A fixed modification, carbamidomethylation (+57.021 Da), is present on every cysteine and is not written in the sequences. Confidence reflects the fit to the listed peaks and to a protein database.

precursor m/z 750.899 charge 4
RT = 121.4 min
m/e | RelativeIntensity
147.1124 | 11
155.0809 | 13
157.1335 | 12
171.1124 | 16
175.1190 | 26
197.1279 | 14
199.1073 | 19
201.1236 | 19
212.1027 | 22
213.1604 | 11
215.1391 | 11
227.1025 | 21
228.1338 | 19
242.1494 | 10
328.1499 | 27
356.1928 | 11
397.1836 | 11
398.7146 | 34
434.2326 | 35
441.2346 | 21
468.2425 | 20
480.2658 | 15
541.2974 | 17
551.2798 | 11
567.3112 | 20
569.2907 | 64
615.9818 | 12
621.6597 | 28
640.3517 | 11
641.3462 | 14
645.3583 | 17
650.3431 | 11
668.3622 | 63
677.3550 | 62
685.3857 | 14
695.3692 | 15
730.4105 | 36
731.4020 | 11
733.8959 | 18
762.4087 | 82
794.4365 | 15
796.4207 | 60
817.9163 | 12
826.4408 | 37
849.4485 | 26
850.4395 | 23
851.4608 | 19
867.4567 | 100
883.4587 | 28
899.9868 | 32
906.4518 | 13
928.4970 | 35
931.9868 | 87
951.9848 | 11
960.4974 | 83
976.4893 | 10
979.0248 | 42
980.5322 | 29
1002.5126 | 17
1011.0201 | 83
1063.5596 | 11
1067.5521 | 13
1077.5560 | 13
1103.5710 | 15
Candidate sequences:
1) TPEIQVQALTGPNQGITEILM[+15.9949]NRPHAR, probability 90%
2) PTEIQVQALTGPNQGITEILM[+15.9949]NRPHAR, probability 5%
The order of two neighbouring residues is in doubt.
Modified residues: oxidation on M21 | Molecular formula: C128H214N40O41S | Bond coverage: 17 of 26 | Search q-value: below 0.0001 | Taxon: Rattus norvegicus | Residues the ladder does not order: T1-P2, T17-R23, P24-A26
Fragment assignments, assuming the first:
155.08 int(GP)
171.11 a2
175.12 y1
197.13 int(LT-18)
199.11 b2
212.10 int(PN)
215.14 int(LT)
227.10 int(PE)
228.13 int(QV)
242.15 int(IQ)
328.15 b3
356.19 int(QVQ)
397.18 int(GPNQ)
441.23 b4
468.24 int(PEIQ)
480.27 y4
541.30 a5
551.28 b5-18
567.31 int(PEIQV)
569.29 b5
621.66 y16(3+)
645.36 y11-64(2+)
668.36 b6
677.36 y11(2+)
695.37 int(PEIQVQ)
730.41 y13-64(2+)
733.90 y12(2+)
762.41 y13(2+)
794.44 y14-64(2+)
796.42 b7
826.44 y14(2+)
849.45 b8-18
851.46 y15-64(2+)
867.46 b8
883.46 y15(2+)
899.99 y16-64(2+)
928.50 y17-64(2+)
931.99 y16(2+)
951.98 y17-17(2+)
960.50 y17(2+)
979.02 y18-64(2+)
980.53 b9
1002.51 y18-17(2+)
1011.02 y18(2+)

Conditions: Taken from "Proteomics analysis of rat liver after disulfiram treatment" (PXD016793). The sample was taken from Rattus norvegicus. Conditions of this sample: strain: Sprague-Dawley; material: liver; treatment: none (standard diet alone); dose: 0 mg/kg body weight; medium: standard diet; time: 12 weeks. The sample was digested using trypsin. Acquired on Q Exactive with HCD.